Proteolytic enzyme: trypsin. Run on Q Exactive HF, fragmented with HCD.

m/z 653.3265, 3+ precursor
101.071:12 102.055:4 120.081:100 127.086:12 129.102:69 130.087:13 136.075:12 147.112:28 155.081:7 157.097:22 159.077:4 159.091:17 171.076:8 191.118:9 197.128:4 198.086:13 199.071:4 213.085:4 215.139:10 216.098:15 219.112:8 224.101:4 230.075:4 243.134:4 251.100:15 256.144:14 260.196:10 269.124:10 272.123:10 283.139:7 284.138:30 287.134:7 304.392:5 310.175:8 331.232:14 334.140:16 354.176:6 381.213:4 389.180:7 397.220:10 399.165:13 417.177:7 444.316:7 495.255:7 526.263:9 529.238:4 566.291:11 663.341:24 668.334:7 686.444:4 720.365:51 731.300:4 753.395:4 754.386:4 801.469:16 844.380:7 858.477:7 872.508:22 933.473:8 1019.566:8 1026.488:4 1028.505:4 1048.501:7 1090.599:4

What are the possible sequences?
  GVDPWIEIDGGVGPANAYK | 0.99

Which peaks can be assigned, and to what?
102.06: E immonium
129.10: a2
130.09: y1-17
136.08: Y immonium
147.11: y1
157.10: b2
159.09: W immonium
230.08: internal-DGG
272.12: b3
283.14: internal-PAN
310.18: y2
354.18: internal-PANA
381.21: y3
397.22: internal-PWI
399.17: internal-DPW
495.26: y4
526.26: internal-PWIE
566.29: y5
663.34: y6
668.33: b6
720.37: y7
933.47: y10
1048.50: y11